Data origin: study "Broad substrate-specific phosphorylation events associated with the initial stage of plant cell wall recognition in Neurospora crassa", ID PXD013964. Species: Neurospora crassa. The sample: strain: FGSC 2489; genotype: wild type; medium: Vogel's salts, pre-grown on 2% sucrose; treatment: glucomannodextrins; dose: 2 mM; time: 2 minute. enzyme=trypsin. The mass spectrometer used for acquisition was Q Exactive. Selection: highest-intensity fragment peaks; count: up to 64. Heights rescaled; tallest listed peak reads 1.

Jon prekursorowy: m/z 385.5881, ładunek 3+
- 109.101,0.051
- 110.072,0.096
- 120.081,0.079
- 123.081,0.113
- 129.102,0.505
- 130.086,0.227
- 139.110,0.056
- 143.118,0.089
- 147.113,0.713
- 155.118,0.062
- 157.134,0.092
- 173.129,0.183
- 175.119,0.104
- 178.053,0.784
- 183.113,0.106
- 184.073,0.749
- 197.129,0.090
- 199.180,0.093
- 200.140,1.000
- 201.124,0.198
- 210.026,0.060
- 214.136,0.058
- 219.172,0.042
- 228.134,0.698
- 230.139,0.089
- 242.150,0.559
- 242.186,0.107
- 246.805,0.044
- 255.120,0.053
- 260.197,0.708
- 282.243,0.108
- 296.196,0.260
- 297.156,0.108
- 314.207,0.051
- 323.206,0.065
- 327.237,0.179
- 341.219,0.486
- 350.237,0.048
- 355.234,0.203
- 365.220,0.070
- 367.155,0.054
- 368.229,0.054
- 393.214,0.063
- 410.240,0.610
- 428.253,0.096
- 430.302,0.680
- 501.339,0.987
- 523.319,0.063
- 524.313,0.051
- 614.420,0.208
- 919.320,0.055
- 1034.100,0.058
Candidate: NLISILAGLLK, probability 99%
Monoisotopic mass: 1153.7434 Da
Error: -0.8 ppm
Bonds covered: 8 of 10
Ion assignments: 200.140 is a2, 501.339 is y5, 147.113 is y1, 260.197 is y2, 228.134 is b2, 430.302 is y4, 410.240 is b4-H2O, 242.150 is internal LAG, 129.102 is y1-H2O, 341.219 is b3, 296.196 is internal LIS-H2O, 130.086 is y1-NH3, 614.420 is y6, 355.234 is internal ILAG, 201.124 is internal IS, 173.129 is internal IS-CO, 242.186 is y2-H2O, 183.113 is internal IS-H2O, 428.253 is b4, 323.206 is b3-H2O, 523.319 is b5-H2O, 524.313 is b5-NH3, 314.207 is internal LIS